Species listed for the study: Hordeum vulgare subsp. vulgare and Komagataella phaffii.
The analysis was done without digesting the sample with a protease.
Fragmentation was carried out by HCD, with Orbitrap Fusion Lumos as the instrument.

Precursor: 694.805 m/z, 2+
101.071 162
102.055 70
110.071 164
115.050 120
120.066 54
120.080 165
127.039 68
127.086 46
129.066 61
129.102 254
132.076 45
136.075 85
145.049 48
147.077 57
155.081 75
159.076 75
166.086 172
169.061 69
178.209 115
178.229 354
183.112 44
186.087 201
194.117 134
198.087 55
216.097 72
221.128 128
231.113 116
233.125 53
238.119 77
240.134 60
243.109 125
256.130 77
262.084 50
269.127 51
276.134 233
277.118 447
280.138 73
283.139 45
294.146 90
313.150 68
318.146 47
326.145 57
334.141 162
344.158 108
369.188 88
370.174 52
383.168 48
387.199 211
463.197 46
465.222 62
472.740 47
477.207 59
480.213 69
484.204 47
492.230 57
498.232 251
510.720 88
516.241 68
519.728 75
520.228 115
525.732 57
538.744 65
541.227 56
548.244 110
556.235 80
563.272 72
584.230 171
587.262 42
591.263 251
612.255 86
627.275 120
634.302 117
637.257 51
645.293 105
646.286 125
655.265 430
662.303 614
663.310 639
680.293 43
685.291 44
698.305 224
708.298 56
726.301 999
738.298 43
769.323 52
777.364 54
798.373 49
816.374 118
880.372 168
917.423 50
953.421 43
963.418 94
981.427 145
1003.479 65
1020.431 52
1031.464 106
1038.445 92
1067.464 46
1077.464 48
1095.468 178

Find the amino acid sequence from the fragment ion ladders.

Precursor m/z = 694.805, charge = 2+, neutral mass = 1387.595 Da.

The y series is read from the C-terminus and starts from water plus a proton (19.018):
y1 166.086: +147.068 = F
y2 294.146: +128.060 = Q
y(n) 663.310: +369.164 = an unresolved gap
Last y ion to whole peptide (MH+): 725.29 = an unresolved gap

b series (read from the N-terminus; start 1.007, a proton):
b(n) 115.050: +114.043 = tentatively N, or G + G
b(n) 262.084: +147.034 = M(+15.99)
b(n) 584.230: +322.146 = an unresolved gap
b(n) 655.265: +71.035 = A
b(n) 726.301: +71.036 = A
b(n) 880.372: +154.071 = a gap (could be G + P, in either order)
b(n) 981.427: +101.055 = T
b(n) 1038.445: +57.018 = G
b(n) 1095.468: +57.023 = G
The last b ion falls 275.12 short of MH+ minus water, which corresponds to a gap (could be F + Q, or K + M(+15.99), in either order)

From these steps alone: [114.043]M[Oxidation][322.146]AA[154.071]TGGQF.

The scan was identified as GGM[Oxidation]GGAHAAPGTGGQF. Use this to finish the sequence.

GG weighs 114.043, for the gap of 114.043.
GGAH weighs 322.139, for the gap of 322.146.
PG weighs 154.074, for the gap of 154.071.
Its calculated mass is 1387.594 Da, and the precursor gives 1387.595.

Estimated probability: 99%
Fragment ions: 726.301 -> b9, 663.310 -> y7, 662.303 -> b9-CH4SO, 277.118 -> y2-NH3, 655.265 -> b8, 498.232 -> y11-H2O^2+, 591.263 -> b8-CH4SO, 276.134 -> y2-H2O, 698.305 -> a9, 186.087 -> internal GQ, 1095.468 -> b14, 166.086 -> y1, 584.230 -> b7, 880.372 -> b11, 120.080 -> immonium F, 110.071 -> immonium H, 101.071 -> immonium Q, 334.141 -> y3-NH3, 981.427 -> b12, 646.286 -> y7-NH3, 243.109 -> internal GGQ, 115.050 -> b2, 816.374 -> b11-CH4SO, 520.228 -> b7-CH4SO, 548.244 -> b14^2+, 344.158 -> internal TGGQ, 1031.464 -> b14-CH4SO, 645.293 -> y7-H2O, 963.418 -> b12-H2O, 1038.445 -> b13, 294.146 -> y2, 510.720 -> b13-H2O^2+, 612.255 -> b15^2+, 556.235 -> a7, 238.119 -> internal PGT-H2O, 256.130 -> internal PGT, 519.728 -> b13^2+, 155.081 -> internal PG, 159.076 -> internal GT, 216.097 -> internal GTG, 313.150 -> internal PGTG, 129.066 -> internal GA, 240.134 -> internal AAP, 708.298 -> b9-H2O, 198.087 -> b3-CH4SO, 1020.431 -> b13-H2O, 370.174 -> internal PGTGG, 637.257 -> b8-H2O, 917.423 -> b12-CH4SO, 262.084 -> b3, 1077.464 -> b14-H2O, 383.168 -> b6-CH4SO, 127.086 -> internal PG-CO